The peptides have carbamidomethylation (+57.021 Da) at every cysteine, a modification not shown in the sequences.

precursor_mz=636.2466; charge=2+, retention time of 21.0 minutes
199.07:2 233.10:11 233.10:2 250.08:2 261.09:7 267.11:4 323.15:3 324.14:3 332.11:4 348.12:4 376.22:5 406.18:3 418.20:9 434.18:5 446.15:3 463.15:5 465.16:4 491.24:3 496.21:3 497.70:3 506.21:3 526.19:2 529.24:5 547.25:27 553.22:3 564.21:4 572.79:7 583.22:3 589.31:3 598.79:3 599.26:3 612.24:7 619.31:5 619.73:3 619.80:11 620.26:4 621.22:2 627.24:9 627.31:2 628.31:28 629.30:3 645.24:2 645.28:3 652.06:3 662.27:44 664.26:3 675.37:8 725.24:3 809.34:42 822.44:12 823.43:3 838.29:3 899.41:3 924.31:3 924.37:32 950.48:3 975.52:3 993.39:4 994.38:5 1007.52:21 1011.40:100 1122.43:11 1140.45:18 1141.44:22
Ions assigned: 418.20 = y(3), 547.25 = y(4), 662.27 = y(5), 809.34 = y(6), 924.37 = y(7), 1011.40 = y(8), 506.21 = y(8)^2, 1140.45 = y(9), 261.09 = b(2), 348.12 = b(3), 463.15 = b(4), 725.24 = b(6), 529.24 = y(4)-H2O, 645.24 = y(5)-NH3, 993.39 = y(8)-H2O, 994.38 = y(8)-NH3, 497.70 = y(8)-NH3^2, 1122.43 = y(9)-H2O, 233.10 = a(2), 627.24 = prec-H2O^2, 332.11 = internal ESD, 465.16 = internal SDFD, 1141.44 = y(9) iso1
Plausible peptides:
1) MESDFDENER [0.99]
PTMs: none
Calculated monoisotopic mass: 1270.4772 Da
Error: +1.1 ppm
Explained intensity: 66%
Order taken from the database: N8-R10

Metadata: Taxonomy: Adineta vaga. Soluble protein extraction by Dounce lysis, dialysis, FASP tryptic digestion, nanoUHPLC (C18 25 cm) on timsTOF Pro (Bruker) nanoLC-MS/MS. The sample: material: whole animal soluble protein extract. Digestion was done with trypsin. The instrument was timsTOF Pro.